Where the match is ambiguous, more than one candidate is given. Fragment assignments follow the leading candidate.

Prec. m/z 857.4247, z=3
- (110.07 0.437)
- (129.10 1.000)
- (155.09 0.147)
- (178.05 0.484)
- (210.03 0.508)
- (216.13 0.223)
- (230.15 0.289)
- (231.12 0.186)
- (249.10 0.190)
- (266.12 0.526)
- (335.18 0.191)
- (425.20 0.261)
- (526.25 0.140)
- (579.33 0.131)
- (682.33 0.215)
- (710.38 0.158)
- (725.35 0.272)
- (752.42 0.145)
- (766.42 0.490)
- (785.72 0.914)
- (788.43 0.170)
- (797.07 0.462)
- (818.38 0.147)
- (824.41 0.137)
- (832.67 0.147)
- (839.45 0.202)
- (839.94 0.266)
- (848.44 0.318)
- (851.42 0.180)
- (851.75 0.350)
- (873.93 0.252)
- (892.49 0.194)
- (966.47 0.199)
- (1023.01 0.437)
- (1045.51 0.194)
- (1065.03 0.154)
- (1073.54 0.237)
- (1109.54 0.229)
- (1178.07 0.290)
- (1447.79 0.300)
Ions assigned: 425.20 [y3] | 526.25 [y4] | 824.41 [y7] | 818.38 [y14^2] | 1045.51 [y18^2] | 1109.54 [y19^2] | 1178.07 [y20^2] | 785.72 [y20^3] | 216.13 [b2] | 873.93 [b15^2] | 966.47 [b17^2] | 1023.01 [b18^2] | 1073.54 [b19^2] | 335.18 [b3-18] | 1065.03 [b19-17^2] | 851.42 [precursor-18^3] | 851.75 [precursor-17^3] | 110.07 [immonium H]
Candidate peptides:
* SKHQNVQLPREGQEDQGLTKDY, 90%
Modifications: none | Chemical formula: C108H172N34O39 | Theoretical neutral mass: 2569.2521 Da | Precursor mass error: +0.1 ppm | Intensity explained: 42% | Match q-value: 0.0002 | Protein: Polypyrimidine tract-binding protein 1 (PTBP1, P26599) | Organism: Homo sapiens | Residues whose order the peaks leave open: S1-K2, N5-L8, P9-D15, Q16-G17, K20-Y22

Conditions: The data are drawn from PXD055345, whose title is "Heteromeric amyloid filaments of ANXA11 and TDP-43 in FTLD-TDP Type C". Species: Homo sapiens. Sample details: material: prefrontal cortex, sarkosyl-insoluble filament extract; clinical group: FTLD-TDP type C; extract: sarkosyl-insoluble, chymotrypsin digest; fraction: 2. The proteins were cleaved with chymotrypsin. Mass spectrometer Q Exactive Plus, fragmentation HCD.